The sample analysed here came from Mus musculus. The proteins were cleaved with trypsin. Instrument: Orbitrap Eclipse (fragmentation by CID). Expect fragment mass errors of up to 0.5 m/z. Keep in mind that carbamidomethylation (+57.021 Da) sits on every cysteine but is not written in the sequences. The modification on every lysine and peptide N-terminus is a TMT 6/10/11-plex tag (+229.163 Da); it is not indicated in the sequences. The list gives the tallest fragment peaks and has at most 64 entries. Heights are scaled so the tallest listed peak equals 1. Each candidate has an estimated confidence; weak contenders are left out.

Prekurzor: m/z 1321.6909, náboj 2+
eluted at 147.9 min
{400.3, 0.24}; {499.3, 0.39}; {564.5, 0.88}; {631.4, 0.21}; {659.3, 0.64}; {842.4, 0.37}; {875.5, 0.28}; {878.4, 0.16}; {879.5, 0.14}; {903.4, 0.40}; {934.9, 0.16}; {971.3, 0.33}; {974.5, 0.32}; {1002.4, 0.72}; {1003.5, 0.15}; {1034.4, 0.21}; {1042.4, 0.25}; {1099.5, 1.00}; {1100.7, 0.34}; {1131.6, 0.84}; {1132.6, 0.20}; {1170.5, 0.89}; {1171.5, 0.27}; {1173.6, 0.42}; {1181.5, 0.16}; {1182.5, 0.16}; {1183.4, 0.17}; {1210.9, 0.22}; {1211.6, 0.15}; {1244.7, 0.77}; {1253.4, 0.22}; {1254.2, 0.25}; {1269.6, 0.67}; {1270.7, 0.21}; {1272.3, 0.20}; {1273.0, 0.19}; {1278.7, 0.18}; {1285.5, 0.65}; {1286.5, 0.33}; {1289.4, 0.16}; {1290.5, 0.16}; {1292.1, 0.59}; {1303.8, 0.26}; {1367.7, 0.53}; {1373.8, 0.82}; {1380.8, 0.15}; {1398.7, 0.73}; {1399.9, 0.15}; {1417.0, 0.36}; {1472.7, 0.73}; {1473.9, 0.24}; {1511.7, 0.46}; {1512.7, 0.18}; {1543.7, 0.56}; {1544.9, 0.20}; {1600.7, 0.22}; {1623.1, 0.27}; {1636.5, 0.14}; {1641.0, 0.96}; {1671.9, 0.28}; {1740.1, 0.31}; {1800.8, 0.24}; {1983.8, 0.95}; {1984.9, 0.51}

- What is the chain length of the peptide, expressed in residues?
  It has 20 residues.

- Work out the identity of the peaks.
  b2 400.3
b3 499.3
a4 631.4
b4 659.3
y5 842.4
a6 875.5
b6 903.4
y15-H2O++ 934.9
y6 971.3
a7 974.5
b7 1002.4
b7 iso1 1003.5
y7 1042.4
y8 1099.5
b8 1131.6
b8 iso1 1132.6
y9 1170.5
y9 iso1 1171.5
b9 1244.7
y10 1269.6
y10 iso1 1270.7
y11 1398.7
b11 1472.7
b11 iso1 1473.9
y12 1511.7
y12 iso1 1512.7
b12 1543.7
b12 iso1 1544.9
b13 1600.7
b14 1671.9
b15 1800.8
y16 1983.8
y16 iso1 1984.9

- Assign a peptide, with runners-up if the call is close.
  GIVCPFVEIEVAGAEYDSTK
Chance of being right: 0.99

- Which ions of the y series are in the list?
  y5, y6, y7, y8, y9, y10, y11, y12 and y16.

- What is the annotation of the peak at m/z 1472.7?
  m/z 1472.7 is b11: the first 11 residues (GIVCPFVEIEV), charge 1+.

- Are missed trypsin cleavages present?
  None were missed.

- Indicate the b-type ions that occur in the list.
  b2, b3, b4, b6, b7, b8, b9, b11, b12, b13, b14 and b15.